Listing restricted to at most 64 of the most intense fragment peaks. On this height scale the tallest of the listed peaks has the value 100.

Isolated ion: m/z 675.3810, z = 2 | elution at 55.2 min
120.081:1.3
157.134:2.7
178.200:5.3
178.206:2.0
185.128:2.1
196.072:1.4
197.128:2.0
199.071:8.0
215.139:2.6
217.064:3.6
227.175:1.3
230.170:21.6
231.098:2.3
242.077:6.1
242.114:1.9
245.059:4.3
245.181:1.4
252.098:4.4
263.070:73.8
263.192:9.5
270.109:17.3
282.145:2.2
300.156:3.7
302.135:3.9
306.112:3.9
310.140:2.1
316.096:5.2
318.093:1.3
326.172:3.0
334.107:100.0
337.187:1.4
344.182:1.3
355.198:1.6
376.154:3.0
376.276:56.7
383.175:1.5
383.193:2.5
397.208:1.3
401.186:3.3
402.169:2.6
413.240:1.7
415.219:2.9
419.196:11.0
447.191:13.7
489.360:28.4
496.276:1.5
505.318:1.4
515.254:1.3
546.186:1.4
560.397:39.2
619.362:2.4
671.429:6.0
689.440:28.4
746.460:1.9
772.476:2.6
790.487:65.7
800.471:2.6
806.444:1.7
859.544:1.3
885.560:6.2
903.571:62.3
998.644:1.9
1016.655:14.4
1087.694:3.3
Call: M[+15.9949]DAILTEAIK[+229.1629]
Conf.: 99%
Other candidates: none found
Molecular formula: C56[13C]4H105N12[15N]O19S
Monoisotopic mass: 1348.7475 Da
Precursor mass error: -0.0 ppm
Share of listed intensity explained: 90%
Bonds covered: 8 of 9
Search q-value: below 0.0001
Source protein: Heterochromatin protein 1-binding protein 3 (Hp1bp3, Q3TEA8)
Location: 163-172
Taxon: Mus musculus
Observed mass: 1348.747 Da
Identified fragments:
334.107	b3
263.070	b2
790.487	y5
903.571	y6
376.276	y1
560.397	y3
689.440	y4
489.360	y2
230.170	whole tag
270.109	b3-CH4SO
1016.655	y7
447.191	b4
419.196	a4
199.071	b2-CH4SO
885.560	y6-H2O
671.429	y4-H2O
316.096	b3-H2O
245.059	b2-H2O
306.112	a3
302.135	internal TEA
300.156	internal DAI
1087.694	y8
326.172	internal LTE-H2O
415.219	internal LTEA
157.134	internal AI-CO
215.139	internal LT
772.476	y5-H2O
383.193	b4-CH4SO
231.098	internal TE
185.128	internal AI
197.128	internal LT-H2O
998.644	y7-H2O
413.240	internal DAIL
496.276	b5-CH4SO
227.175	internal IL
344.182	internal LTE

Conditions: Organism(s): Mus musculus. Experimental condition: run type: fraction series; material: liver; genotype: Hlcs floxed; time: 24 h fasted; tmt mix: eGFP-injected control and iCre-injected Hlcs liver knockout; fraction: 23. Enzymatic digestion was performed using trypsin. Precursors were fragmented using HCD; instrument: Orbitrap Fusion Lumos.